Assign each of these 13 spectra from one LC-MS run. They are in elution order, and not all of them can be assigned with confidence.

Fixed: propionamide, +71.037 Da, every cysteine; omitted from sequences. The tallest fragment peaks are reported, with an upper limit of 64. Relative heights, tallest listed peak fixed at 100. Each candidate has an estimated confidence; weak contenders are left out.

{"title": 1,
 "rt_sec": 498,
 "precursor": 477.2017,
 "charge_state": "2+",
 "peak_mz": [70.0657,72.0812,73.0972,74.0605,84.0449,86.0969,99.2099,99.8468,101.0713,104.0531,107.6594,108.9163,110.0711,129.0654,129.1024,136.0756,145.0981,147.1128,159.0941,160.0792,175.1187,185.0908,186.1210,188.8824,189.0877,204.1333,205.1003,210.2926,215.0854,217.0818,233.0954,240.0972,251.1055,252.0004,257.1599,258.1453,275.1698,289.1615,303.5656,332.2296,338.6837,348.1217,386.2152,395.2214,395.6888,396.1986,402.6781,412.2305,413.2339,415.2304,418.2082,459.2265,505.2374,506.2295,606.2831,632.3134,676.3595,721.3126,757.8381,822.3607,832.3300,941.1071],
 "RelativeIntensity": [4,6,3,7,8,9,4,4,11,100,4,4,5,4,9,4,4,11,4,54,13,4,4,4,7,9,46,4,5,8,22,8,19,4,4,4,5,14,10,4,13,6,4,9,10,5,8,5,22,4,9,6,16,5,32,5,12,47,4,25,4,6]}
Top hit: MTDTSENR, 0.99
Marked peaks:
74.0605: imm T
84.0449: imm E-H2O
104.0531: imm M
175.1187: y1
189.0877: int. TS
205.1003: a2
215.0854: b2-H2O
217.0818: int. TD
233.0954: b2
289.1615: y2
348.1217: b3
402.6781: y7-H2O²⁺
418.2082: y3
505.2374: y4
606.2831: y5
721.3126: y6
822.3607: y7

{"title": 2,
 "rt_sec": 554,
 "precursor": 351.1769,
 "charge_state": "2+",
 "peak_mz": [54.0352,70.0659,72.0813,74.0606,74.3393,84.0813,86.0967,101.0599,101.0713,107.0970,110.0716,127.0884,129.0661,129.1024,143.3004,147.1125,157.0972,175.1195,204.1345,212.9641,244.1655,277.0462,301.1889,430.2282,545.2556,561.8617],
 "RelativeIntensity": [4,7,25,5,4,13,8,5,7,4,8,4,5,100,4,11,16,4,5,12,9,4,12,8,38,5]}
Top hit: GVDEGPK, 0.99
Marked peaks:
70.0659: imm P
72.0813: imm V
84.0813: imm K-NH3
129.1024: a2
147.1125: y1
157.0972: b2
244.1655: y2
301.1889: y3
430.2282: y4
545.2556: y5

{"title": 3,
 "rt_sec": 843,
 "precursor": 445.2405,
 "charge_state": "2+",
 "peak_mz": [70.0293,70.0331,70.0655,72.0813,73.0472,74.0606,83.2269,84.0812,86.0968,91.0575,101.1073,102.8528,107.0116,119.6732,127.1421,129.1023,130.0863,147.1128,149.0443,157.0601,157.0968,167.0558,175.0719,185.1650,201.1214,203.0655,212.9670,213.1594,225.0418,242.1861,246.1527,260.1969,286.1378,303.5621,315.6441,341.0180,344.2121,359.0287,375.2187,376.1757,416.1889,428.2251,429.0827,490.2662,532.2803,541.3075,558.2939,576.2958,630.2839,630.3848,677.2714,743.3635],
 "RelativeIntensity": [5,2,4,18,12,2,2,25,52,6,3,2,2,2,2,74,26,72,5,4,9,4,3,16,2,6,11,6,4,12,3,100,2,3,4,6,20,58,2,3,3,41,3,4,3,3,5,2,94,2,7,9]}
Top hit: SDGRVDIK, 0.99
Marked peaks:
72.0813: imm V
84.0812: imm K-NH3
86.0968: imm L/I
101.1073: imm K
129.1023: y1-H2O
130.0863: y1-NH3
147.1128: y1
175.0719: a2
203.0655: b2
242.1861: y2-H2O
260.1969: y2
315.6441: b6²⁺
344.2121: y6²⁺
375.2187: y3
416.1889: b4
428.2251: int. DGRV
630.2839: b6
630.3848: y5
743.3635: b7

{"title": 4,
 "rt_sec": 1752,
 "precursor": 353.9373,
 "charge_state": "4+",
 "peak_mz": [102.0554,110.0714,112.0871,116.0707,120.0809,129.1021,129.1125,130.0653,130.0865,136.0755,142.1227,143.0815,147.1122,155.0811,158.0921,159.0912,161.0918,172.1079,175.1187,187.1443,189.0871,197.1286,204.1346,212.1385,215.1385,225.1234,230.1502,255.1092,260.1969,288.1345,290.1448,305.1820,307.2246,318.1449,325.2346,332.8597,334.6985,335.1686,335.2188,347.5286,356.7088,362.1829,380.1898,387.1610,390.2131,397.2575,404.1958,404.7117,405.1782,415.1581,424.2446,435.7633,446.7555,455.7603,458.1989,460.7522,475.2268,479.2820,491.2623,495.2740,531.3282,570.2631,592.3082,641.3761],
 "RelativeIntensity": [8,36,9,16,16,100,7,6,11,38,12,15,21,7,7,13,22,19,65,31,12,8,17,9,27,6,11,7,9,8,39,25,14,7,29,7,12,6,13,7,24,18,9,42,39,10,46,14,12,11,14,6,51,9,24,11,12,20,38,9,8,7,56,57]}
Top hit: EIHKPGYLANDR, 0.90
Marked peaks:
102.0554: a1
110.0714: imm H
112.0871: imm R-NH3
129.1125: imm R
136.0755: imm Y
158.0921: y1-NH3
175.1187: y1
215.1385: a2
225.1234: b2-H2O
290.1448: y2
318.1449: int. PGY
362.1829: b3-H2O
380.1898: b3
387.1610: y3-NH3
404.1958: y3
458.1989: y4-NH3
460.7522: b8-H2O²⁺
475.2268: y4
491.2623: b4-NH3

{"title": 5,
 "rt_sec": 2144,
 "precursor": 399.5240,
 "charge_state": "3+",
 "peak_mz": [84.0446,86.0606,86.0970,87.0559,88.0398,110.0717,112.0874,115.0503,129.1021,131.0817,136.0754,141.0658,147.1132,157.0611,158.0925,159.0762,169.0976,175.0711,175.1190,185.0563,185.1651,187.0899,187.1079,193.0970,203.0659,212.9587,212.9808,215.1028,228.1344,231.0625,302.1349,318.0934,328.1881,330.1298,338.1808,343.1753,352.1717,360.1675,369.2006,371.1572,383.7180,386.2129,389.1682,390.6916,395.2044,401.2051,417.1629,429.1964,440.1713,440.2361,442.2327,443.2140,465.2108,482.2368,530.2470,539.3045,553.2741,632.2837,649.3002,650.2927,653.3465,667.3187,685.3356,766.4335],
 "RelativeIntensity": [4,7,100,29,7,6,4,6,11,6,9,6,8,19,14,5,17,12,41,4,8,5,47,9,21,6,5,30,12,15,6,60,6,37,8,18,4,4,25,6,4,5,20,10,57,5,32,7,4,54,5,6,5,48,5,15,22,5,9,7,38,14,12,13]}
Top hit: SDDVINASGYR, 0.99
Marked peaks:
86.0970: imm L/I
87.0559: imm N
88.0398: imm D
112.0874: imm R-NH3
131.0817: int. AS-CO
136.0754: imm Y
141.0658: int. AS-H2O
158.0925: y1-NH3
159.0762: int. AS
175.0711: a2
175.1190: y1
185.0563: b2-H2O
187.1079: int. DV-CO
203.0659: b2
215.1028: int. DV
228.1344: int. IN
231.0625: int. DD
318.0934: b3
328.1881: int. DVI
330.1298: int. DDV
338.1808: y2
389.1682: a4
395.2044: y3
417.1629: b4
440.2361: y8²⁺
442.2327: int. DVIN
443.2140: int. DDVI
465.2108: y4-NH3
482.2368: y4
530.2470: b5
553.2741: y5
649.3002: y6-H2O
650.2927: y6-NH3
667.3187: y6

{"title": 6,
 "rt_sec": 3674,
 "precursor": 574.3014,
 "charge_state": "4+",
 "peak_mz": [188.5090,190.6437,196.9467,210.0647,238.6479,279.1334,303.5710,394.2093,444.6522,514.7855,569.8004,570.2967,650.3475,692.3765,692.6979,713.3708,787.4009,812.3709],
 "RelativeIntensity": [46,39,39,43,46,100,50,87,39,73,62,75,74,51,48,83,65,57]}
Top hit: GVGPVKENDEIQAGIHGVLSM(ox)K, 0.60
Marked peaks:
394.2093: y7²⁺
514.7855: y10²⁺
569.8004: b11²⁺
570.2967: y11-NH3²⁺
650.3475: y6
713.3708: y20³⁺
787.4009: y7

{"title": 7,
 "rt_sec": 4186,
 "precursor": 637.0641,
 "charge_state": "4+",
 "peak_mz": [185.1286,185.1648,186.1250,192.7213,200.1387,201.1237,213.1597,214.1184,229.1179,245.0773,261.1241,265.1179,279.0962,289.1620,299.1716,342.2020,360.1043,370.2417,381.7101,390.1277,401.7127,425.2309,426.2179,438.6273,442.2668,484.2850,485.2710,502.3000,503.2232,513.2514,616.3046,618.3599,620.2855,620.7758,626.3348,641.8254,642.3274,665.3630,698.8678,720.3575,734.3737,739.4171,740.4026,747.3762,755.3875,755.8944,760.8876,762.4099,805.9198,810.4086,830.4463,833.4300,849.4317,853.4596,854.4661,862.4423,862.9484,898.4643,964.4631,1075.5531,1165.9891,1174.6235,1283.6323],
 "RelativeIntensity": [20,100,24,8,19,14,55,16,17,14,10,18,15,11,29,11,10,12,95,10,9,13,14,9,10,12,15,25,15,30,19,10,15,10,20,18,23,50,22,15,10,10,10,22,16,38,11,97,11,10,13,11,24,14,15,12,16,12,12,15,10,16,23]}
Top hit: LVEYDIDKVVYDEDSPYQNIK, 0.99
Marked peaks:
185.1648: a2
201.1237: int. VE-CO
213.1597: b2
229.1179: int. VE
245.0773: int. DE
261.1241: int. PY
279.0962: int. YD
342.2020: b3
360.1043: int. DED
381.7101: y6²⁺
425.2309: y7²⁺
442.2668: int. DKVV
484.2850: y4-H2O
485.2710: y4-NH3
502.3000: y4
503.2232: int. PYQN
616.3046: int. PYQNI
620.2855: b5
665.3630: y5
762.4099: y6
849.4317: y7
964.4631: y8
1075.5531: b9
1174.6235: b10

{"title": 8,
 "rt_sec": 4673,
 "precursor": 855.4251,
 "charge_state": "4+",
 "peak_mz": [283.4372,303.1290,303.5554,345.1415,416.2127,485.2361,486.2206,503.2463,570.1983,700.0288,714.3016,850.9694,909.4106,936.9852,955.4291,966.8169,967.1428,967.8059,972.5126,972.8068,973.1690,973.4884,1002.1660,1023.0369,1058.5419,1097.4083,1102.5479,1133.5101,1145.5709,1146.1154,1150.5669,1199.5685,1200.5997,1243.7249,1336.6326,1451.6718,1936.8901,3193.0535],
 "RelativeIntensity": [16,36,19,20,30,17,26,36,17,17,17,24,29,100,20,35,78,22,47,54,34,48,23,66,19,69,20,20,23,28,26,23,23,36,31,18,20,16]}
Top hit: SSQLSPGTNEQSSATAGDSEQIAELKQELATLK, 0.90
Marked peaks:
303.1290: b3
345.1415: int. TNE
416.2127: b4
485.2361: b5-H2O
486.2206: b5-NH3
503.2463: b5
850.9694: y15²⁺
936.9852: y17²⁺
972.5126: y18²⁺
972.8068: y28³⁺
1023.0369: y19²⁺
1058.5419: y20²⁺
1145.5709: y22²⁺
1200.5997: y23-H2O²⁺
1243.7249: y11

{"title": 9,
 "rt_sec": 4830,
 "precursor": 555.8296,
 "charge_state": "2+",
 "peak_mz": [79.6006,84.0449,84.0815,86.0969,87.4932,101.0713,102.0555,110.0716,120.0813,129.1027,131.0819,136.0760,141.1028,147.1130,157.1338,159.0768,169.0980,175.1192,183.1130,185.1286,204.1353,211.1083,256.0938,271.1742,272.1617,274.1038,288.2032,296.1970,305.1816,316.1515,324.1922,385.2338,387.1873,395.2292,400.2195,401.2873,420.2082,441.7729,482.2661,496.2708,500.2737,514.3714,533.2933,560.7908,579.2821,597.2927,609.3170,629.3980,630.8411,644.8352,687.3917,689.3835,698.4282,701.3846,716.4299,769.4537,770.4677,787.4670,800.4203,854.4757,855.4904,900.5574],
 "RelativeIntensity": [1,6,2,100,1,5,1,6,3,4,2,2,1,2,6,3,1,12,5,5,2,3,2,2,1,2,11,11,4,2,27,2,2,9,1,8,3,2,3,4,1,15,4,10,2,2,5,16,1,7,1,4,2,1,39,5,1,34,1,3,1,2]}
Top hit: (pyro)-QVIASDLILR, 0.99
Marked peaks:
84.0449: a1
86.0969: imm L/I
101.0713: imm Q
131.0819: int. AS-CO
157.1338: int. IA-CO
159.0768: int. AS
175.1192: y1
183.1130: a2
185.1286: int. IA
211.1083: b2
256.0938: int. ASD-H2O
271.1742: y2-NH3
272.1617: int. IAS
274.1038: int. ASD
288.2032: y2
296.1970: a3
316.1515: int. SDL
324.1922: b3
385.2338: y7-H2O²⁺
387.1873: int. IASD
395.2292: b4
401.2873: y3
441.7729: y8-H2O²⁺
482.2661: b5
514.3714: y4
579.2821: b6-H2O
597.2927: b6
629.3980: y5
716.4299: y6
769.4537: y7-H2O
787.4670: y7
900.5574: y8

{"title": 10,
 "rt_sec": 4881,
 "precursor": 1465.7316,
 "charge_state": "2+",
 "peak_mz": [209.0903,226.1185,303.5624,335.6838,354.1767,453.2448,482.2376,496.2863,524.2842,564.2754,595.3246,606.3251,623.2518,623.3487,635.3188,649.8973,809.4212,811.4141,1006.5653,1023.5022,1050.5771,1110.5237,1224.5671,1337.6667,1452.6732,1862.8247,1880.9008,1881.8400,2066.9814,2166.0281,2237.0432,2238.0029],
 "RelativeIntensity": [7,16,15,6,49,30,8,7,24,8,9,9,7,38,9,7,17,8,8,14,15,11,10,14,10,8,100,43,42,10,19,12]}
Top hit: IQPQQVAVWPTMVDINSPDSLTEAYK, 0.90
Marked peaks:
226.1185: int. QP
354.1767: int. QPQ
453.2448: int. PQQV
482.2376: int. QPQQ
524.2842: int. PQQVA
595.3246: b5
623.3487: int. PQQVAV
811.4141: y7
1023.5022: y9
1050.5771: b9
1110.5237: y10
1224.5671: y11
1337.6667: y12
1452.6732: y13
1880.9008: y17
2066.9814: y18
2166.0281: y19
2237.0432: y20

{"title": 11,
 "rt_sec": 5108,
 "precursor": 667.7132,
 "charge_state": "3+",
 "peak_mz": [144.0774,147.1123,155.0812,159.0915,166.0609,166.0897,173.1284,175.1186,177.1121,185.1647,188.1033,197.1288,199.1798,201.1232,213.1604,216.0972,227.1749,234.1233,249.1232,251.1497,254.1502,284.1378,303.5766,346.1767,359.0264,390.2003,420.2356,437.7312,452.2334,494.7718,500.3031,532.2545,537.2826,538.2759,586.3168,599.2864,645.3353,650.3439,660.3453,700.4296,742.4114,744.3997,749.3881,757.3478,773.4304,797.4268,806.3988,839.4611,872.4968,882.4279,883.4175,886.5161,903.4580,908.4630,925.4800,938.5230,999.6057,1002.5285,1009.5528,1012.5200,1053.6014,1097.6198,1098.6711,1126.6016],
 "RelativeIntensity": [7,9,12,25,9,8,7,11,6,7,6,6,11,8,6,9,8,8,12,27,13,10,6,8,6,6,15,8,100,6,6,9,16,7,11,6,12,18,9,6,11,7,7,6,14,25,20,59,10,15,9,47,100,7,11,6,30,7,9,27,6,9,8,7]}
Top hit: LLKPFTWIVPGVLM(ox)GGEK, 0.99
Marked peaks:
147.1123: y1
155.0812: int. PG
159.0915: imm W
185.1647: int. IV-CO
197.1288: int. VP
199.1798: a2
213.1604: int. IV
227.1749: b2
249.1232: int. FT
254.1502: int. VPG
346.1767: int. PFT
390.2003: y4
420.2356: y9-CH4SO²⁺
452.2334: y9²⁺
500.3031: b8²⁺
532.2545: int. PFTW
586.3168: y6-CH4SO
645.3353: int. PFTWI
700.4296: b6
742.4114: y8-CH4SO
749.3881: y7
806.3988: y8
839.4611: y9-CH4SO
886.5161: b7
903.4580: y9
938.5230: y10-CH4SO
999.6057: b8
1002.5285: y10
1098.6711: b9

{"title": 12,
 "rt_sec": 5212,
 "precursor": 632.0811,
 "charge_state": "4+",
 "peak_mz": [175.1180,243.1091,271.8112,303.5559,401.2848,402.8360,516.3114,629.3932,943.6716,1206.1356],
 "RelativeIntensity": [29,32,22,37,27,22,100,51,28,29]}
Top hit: GGQAFIVGDQISFADYNLLDLLR, 0.90
Marked peaks:
175.1180: y1
243.1091: b3
401.2848: y3
516.3114: y4
629.3932: y5
1206.1356: y21²⁺

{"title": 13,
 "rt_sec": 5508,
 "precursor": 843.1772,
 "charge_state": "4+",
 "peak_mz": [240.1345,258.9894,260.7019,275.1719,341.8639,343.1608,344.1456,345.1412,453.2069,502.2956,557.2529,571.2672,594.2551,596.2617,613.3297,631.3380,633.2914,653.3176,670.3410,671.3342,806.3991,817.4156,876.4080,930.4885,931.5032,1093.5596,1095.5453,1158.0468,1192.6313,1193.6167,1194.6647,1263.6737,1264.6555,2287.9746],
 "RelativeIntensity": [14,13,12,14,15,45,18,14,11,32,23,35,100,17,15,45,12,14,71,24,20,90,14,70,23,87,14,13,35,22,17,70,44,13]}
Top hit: NLDLDVPYFADIVSTTENVAVYIWENLQK, 0.90
Marked peaks:
275.1719: y2
343.1608: b3
344.1456: int. DLD
345.1412: int. TEN
502.2956: y4
571.2672: b5
594.2551: int. PYFAD
613.3297: y5-H2O
631.3380: y5
653.3176: b6-NH3
670.3410: b6
817.4156: y6
930.4885: y7
1093.5596: y8
1192.6313: y9
1263.6737: y10

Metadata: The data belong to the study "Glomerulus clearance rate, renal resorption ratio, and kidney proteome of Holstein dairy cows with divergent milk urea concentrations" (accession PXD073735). The sample derives from Bos taurus. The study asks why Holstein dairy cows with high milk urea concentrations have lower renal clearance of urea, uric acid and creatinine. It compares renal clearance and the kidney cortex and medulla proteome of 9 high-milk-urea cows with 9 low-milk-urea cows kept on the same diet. Sample conditions: strain: German Holstein; material: kidney cortex and medulla; medium: total mixed ration, 15% crude protein. The protease here was trypsin. Instrument of acquisition: Q Exactive HF.